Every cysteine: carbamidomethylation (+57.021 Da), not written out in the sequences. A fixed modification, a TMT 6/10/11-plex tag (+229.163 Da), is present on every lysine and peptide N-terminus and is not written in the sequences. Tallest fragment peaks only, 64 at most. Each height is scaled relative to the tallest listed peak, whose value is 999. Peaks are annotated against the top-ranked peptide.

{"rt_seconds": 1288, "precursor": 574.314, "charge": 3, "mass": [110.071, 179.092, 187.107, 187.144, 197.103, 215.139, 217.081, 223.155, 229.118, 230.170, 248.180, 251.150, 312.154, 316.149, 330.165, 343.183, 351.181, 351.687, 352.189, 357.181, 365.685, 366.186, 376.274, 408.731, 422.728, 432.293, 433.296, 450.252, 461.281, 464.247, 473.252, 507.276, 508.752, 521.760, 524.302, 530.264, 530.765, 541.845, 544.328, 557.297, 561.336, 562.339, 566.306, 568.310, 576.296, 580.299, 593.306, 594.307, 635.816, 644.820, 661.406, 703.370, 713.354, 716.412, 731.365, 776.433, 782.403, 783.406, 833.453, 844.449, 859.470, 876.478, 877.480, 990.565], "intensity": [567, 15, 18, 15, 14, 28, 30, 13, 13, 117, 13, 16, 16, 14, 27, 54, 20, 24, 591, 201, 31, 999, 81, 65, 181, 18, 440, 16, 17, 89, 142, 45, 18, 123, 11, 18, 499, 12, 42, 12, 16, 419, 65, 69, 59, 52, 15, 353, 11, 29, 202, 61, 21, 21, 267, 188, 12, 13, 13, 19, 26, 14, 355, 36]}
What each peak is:
- 376.274: y1 +K
- 433.296: y2 +G
- 562.339: y3 +E
- 661.406: y4 +V
- 776.433: y5 +D
- 877.480: y6 +T
- 990.565: y7 +I
- 450.252: b2 +GY
- 507.276: b3 +G
- 594.307: b4 +S
- 731.365: b5 +H
- 366.186: b5(2+)
- 844.449: b6 +I
- 422.728: b6(2+)
- 473.252: b7(2+) +T
- 530.765: b8(2+) +D
- 580.299: b9(2+) +V
- 644.820: b10(2+) +E
- 544.328: y3-H2O
- 859.470: y6-H2O
- 576.296: b4-H2O
- 713.354: b5-H2O
- 357.181: b5-H2O(2+)
- 464.247: b7-H2O(2+)
- 521.760: b8-H2O(2+)
- 635.816: b10-H2O(2+)
- 703.370: a5
- 568.310: precursor-H2O(3+)
- 187.144: internal IT-CO
- 215.139: internal IT
- 217.081: internal TD
- 223.155: internal HI-CO
- 229.118: internal VE
- 251.150: internal HI
- 312.154: internal ITD-H2O
- 316.149: internal TDV
- 330.165: internal ITD
- 110.071: immonium H
- 230.170: tag ion
Top hit: GYGSHITDVEGK
Confidence: 99%
PTMs: only the fixed ones
Calculated mass: 1719.9197 Da
Bond coverage: 10 of 11
Protein match: Glutamate-1-semialdehyde 2,1-aminomutase (hemL, A0A6P1ZE28)
Position in protein: 39-50
Organism: Oceanidesulfovibrio marinus
Stretches of unproven order: G1-Y2

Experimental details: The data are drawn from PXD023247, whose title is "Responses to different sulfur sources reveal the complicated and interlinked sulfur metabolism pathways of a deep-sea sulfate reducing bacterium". This one is from Oceanidesulfovibrio marinus. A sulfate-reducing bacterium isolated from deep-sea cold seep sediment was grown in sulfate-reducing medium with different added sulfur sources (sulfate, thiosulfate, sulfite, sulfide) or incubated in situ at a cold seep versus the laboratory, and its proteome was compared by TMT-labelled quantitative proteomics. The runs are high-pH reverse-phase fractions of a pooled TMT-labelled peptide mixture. Experimental condition: run type: fraction series; strain: CS1; material: cells. The digest was prepared with trypsin. Instrument used: Q Exactive Plus. Fragmentation used: HCD.